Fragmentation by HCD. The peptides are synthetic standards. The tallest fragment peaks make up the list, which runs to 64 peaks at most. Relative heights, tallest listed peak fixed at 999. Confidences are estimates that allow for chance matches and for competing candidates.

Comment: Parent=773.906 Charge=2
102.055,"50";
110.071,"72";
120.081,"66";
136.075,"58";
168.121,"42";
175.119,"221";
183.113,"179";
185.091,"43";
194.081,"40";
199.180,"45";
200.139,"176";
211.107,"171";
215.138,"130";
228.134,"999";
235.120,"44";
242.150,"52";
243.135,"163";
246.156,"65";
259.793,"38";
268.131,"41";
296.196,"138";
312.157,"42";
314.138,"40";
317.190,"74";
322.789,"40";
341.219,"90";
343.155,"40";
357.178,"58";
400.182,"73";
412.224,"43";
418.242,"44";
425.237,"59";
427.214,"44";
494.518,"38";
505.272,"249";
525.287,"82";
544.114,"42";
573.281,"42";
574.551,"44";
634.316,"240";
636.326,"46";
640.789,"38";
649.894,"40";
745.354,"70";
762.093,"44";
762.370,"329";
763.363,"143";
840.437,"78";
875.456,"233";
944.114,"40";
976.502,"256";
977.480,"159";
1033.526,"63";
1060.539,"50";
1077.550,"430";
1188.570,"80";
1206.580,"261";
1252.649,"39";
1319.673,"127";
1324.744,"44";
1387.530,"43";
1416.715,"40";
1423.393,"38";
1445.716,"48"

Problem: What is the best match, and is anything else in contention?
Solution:
#1 LNLETTLQESTAAR (confidence 99%)

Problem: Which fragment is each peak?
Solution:
102.055	immonium E
175.119	y1
200.139	a2
211.107	b2-NH3
215.138	TL internal
228.134	b2
242.150	LQ internal
243.135	LE internal
246.156	y2
317.190	y3
341.219	b3
357.178	NLE internal
418.242	y4
505.272	y5
634.316	y6
745.354	y7-NH3
762.370	y7
875.456	y8
976.502	y9
1060.539	y10-NH3
1077.550	y10
1188.570	y11-H2O
1206.580	y11
1319.673	y12
1416.715	y13-NH3

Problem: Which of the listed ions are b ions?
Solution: b2 and b3.